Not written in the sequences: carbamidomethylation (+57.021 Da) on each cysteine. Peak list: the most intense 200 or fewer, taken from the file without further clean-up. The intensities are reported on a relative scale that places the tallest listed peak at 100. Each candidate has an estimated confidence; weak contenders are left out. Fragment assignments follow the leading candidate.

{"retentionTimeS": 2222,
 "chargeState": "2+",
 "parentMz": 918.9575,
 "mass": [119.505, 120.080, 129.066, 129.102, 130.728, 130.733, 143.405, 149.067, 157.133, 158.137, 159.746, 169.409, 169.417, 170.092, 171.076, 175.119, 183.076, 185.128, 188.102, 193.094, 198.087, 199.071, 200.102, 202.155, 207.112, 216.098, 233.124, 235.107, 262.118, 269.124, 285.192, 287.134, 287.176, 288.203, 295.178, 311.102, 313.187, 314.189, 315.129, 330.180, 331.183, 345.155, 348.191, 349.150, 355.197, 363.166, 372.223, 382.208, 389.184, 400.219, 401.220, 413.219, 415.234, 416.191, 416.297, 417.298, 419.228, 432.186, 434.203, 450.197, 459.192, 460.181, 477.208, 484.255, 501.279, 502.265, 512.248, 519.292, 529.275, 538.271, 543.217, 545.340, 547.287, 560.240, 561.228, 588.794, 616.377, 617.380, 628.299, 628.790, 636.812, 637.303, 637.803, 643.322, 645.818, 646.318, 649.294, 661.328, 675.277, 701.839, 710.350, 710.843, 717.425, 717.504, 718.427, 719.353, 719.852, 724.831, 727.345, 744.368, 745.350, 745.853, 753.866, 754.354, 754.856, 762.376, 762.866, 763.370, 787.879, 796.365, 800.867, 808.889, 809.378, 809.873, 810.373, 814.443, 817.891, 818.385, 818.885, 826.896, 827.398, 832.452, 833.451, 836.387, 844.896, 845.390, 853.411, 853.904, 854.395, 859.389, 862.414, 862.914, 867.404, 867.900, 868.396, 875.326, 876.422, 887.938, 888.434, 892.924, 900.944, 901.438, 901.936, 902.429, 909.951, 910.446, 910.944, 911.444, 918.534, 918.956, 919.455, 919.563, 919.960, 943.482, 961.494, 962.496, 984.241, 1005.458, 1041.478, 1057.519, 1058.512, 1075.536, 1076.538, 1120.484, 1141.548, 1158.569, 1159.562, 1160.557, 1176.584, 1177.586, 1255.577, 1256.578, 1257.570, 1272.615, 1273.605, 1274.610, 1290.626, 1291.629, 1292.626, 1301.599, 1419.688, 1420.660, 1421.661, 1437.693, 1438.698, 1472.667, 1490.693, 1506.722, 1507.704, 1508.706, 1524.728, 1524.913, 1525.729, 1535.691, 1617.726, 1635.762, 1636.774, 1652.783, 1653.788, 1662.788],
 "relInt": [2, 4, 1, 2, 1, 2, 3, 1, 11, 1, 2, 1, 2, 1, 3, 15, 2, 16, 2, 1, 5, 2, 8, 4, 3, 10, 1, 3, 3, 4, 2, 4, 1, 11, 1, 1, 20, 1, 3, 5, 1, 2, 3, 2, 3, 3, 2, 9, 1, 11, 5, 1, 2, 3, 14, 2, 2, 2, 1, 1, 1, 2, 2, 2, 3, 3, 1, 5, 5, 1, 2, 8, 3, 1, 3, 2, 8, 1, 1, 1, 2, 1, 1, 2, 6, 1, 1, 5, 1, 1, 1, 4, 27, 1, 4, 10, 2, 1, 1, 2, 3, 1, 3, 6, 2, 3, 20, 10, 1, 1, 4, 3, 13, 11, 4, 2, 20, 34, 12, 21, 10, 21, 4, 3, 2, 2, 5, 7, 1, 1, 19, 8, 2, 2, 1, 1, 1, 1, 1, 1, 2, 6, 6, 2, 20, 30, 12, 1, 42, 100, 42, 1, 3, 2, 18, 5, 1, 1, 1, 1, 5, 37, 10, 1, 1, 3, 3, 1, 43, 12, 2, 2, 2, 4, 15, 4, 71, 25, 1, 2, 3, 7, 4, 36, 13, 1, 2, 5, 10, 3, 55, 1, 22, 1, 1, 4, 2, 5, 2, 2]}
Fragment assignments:
175.119 y1
288.203 y2
416.297 y3
545.340 y4
616.377 y5
717.425 y6
832.452 y7
961.494 y8
1075.536 y9
538.271 y9 2+
1176.584 y10
588.794 y10 2+
1290.626 y11
645.818 y11 2+
1437.693 y12
719.353 y12 2+
1524.728 y13
762.866 y13 2+
1652.783 y14
826.896 y14 2+
862.414 y15 2+
185.128 b2
313.187 b3
400.219 b4
547.287 b5
661.328 b6
762.376 b7
876.422 b8
1005.458 b9
1120.484 b10
1662.788 b15
814.443 y7-H2O
943.482 y8-H2O
1057.519 y9-H2O
1058.512 y9-NH3
1158.569 y10-H2O
1159.562 y10-NH3
1272.615 y11-H2O
1273.605 y11-NH3
636.812 y11-H2O 2+
637.303 y11-NH3 2+
1419.688 y12-H2O
1420.660 y12-NH3
710.350 y12-H2O 2+
710.843 y12-NH3 2+
1506.722 y13-H2O
1507.704 y13-NH3
753.866 y13-H2O 2+
754.354 y13-NH3 2+
1635.762 y14-NH3
817.891 y14-H2O 2+
818.385 y14-NH3 2+
853.411 y15-H2O 2+
853.904 y15-NH3 2+
295.178 b3-H2O
382.208 b4-H2O
529.275 b5-H2O
643.322 b6-H2O
744.368 b7-H2O
745.350 b7-NH3
859.389 b8-NH3
157.133 a2
285.192 a3
372.223 a4
519.292 a5
909.951 parent-H2O 2+
910.446 parent-NH3 2+
918.956 parent 2+
188.102 int(QS-CO)
198.087 int(QS-H2O)
200.102 int(AQ)
207.112 int(SF-CO)
216.098 int(QS)
235.107 int(SF)
262.118 int(FN)
269.124 int(AQS-H2O)
287.134 int(AQS)
345.155 int(QSF-H2O)
349.150 int(SFN)
363.166 int(QSF)
434.203 int(AQSF)
450.197 int(SFNT)
477.208 int(QSFN)
120.080 immonium F
158.137 a2 13C
314.189 b3 13C
401.220 b4 13C
417.298 y3 13C
617.380 y5 13C
637.803 y11-NH3 2+ 13C
646.318 y11 2+ 13C
718.427 y6 13C
719.852 y12 2+ 13C
754.856 y13-NH3 2+ 13C
763.370 y13 2+ 13C
818.885 y14-NH3 2+ 13C
827.398 y14 2+ 13C
833.451 y7 13C
862.914 y15 2+ 13C
910.944 parent-NH3 2+ 13C
911.444 parent-NH3 2+ 13C2
919.455 parent 2+ 13C
919.960 parent 2+ 13C2
962.496 y8 13C
1076.538 y9 13C
1160.557 y10-NH3 13C
1177.586 y10 13C
1274.610 y11-NH3 13C
1291.629 y11 13C
1292.626 y11 13C2
1421.661 y12-NH3 13C
1438.698 y12 13C
1508.706 y13-NH3 13C
1525.729 y13 13C
1636.774 y14-NH3 13C
1653.788 y14 13C
Possible peptides:
1. LAQSFNTNEDTAEKLR 99%
Mods: none
Calculated mass: 1835.9014 Da
Explained intensity: 84%
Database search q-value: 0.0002
Termini: one end was not made by the enzyme
Order not shown by the fragments: none

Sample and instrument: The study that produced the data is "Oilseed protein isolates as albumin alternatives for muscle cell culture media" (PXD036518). Sample conditions: organism: Glycine max; material: soybean protein isolate; extract: alkaline extraction, acid precipitation, soluble at pH 7.2, ultrafiltration 3 kDa. Digested with trypsin. The peptide ions were fragmented by HCD; the mass spectrometer was Orbitrap Exploris 480.